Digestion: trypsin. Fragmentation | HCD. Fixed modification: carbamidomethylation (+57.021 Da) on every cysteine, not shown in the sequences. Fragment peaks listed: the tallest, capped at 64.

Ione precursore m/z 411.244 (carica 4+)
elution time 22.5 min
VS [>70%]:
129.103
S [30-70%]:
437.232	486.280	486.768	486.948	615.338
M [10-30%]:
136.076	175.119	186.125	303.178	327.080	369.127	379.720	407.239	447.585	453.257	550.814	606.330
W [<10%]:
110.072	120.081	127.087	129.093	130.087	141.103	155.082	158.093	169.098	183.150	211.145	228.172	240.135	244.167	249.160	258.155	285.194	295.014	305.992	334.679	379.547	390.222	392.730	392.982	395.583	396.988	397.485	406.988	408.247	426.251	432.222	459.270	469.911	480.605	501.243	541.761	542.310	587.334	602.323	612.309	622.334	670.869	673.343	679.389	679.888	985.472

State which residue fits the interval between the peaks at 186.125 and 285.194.
The difference is 99.069, which corresponds to valine (V), residue mass 99.068.

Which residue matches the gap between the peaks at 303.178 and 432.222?
Peak-to-peak difference 129.044; matches glutamate (E), residue mass 129.043.

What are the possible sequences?
GKVKEKVDRAVEGAR
Estimated probability: 0.99
Could also be: none in contention

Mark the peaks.
y1-NH3 (158.093); b2-NH3 (169.098); y1 (175.119); b2 (186.125); internal KV (228.172); b3 (285.194); y3 (303.178); y7^2 (379.720); y14^4 (396.988); parent-NH3^4 (406.988); y4 (432.222); y8^2 (437.232); y12^3 (453.257); y13^3 (486.280); y9^2 (486.768); y10^2 (550.814); y6 (602.323); y11-H2O^2 (606.330); y11^2 (615.338); y12-NH3^2 (670.869); y12^2 (679.389)